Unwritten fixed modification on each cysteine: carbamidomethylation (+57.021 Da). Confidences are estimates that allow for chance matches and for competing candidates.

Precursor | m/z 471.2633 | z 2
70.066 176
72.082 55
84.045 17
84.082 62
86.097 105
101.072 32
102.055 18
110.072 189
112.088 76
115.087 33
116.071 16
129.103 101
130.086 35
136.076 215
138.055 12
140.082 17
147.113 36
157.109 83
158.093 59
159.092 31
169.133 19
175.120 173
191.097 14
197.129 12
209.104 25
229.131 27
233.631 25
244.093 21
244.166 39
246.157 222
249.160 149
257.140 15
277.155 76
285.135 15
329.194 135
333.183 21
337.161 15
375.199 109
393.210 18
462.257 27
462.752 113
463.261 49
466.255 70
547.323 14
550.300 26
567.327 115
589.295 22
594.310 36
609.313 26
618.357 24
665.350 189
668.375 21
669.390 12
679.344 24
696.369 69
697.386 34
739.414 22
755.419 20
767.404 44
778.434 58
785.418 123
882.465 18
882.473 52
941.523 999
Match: RPVVDEAR (99%)
Molecular formula: C39H68N14O13
Calculated monoisotopic mass: 940.5090 Da
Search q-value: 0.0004
Taxon: Streptomyces rimosus
Residues whose order the peaks leave open: P2-V3, V4-D5
Assignments:
- 70.066: P immonium
- 72.082: V immonium
- 84.045: E-H2O immonium
- 102.055: E immonium
- 112.088: R-NH3 immonium
- 157.109: y1-H2O
- 158.093: y1-NH3
- 175.120: y1
- 229.131: y2-NH3
- 246.157: y2
- 375.199: y3
- 393.210: y7²⁺
- 462.257: parent-H2O²⁺
- 462.752: parent-NH3²⁺
- 550.300: b5-NH3
- 567.327: b5
- 589.295: y5
- 668.375: a6
- 679.344: b6-NH3
- 696.369: b6
- 739.414: a7
- 767.404: b7
- 785.418: y7
- 941.523: parent

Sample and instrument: The sample was prepared from Streptomyces rimosus subsp. rimosus. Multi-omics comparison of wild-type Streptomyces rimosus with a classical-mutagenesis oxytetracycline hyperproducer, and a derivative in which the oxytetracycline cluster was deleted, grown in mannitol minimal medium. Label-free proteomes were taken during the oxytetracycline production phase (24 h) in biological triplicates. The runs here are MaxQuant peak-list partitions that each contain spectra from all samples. Experimental condition: material: cells. Digestion was done with trypsin. What were the spectra measured on? Q Exactive HF. Fragment m/z values are singly charged equivalents where a charge could be assigned, and as recorded otherwise.